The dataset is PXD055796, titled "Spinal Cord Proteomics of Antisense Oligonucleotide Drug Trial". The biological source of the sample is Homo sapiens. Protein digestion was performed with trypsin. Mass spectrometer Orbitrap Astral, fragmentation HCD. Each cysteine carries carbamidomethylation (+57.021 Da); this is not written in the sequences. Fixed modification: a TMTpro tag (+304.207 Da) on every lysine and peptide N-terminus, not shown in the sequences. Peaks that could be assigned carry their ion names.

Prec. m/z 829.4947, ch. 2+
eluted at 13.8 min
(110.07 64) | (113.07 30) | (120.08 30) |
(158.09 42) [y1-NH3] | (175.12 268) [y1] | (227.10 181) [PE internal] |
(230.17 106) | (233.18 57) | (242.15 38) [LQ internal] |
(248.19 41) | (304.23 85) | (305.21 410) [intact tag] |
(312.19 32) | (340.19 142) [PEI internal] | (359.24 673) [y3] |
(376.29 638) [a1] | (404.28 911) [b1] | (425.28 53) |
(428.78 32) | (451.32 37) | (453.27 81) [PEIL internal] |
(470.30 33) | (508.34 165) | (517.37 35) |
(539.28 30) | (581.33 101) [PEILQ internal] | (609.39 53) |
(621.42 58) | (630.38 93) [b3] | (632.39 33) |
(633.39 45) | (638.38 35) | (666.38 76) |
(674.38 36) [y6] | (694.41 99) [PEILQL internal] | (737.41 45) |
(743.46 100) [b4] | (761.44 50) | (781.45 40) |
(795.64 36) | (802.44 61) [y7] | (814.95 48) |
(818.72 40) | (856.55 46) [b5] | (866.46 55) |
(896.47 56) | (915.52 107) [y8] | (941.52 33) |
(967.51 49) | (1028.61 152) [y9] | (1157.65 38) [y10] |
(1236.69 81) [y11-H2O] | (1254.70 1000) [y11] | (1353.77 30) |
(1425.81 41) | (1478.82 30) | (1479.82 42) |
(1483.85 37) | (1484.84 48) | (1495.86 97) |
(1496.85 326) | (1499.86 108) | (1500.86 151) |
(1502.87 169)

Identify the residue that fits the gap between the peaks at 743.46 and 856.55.
The observed gap, 113.09, agrees with the residue mass of leucine or isoleucine (L/I), 113.08.

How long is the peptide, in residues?
12 residues.

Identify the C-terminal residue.
The residue is arginine (R).

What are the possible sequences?
VPEILQLSDALR [confident]

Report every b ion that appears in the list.
b1, b3, b4 and b5.

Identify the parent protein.
Cysteine--tRNA ligase, cytoplasmic (CARS1, P49589), residues 607 to 618.

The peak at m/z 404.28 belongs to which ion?
The annotation at m/z 404.28 is b1, which stands for the first residue (V), charge 1+.

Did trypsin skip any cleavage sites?
None present.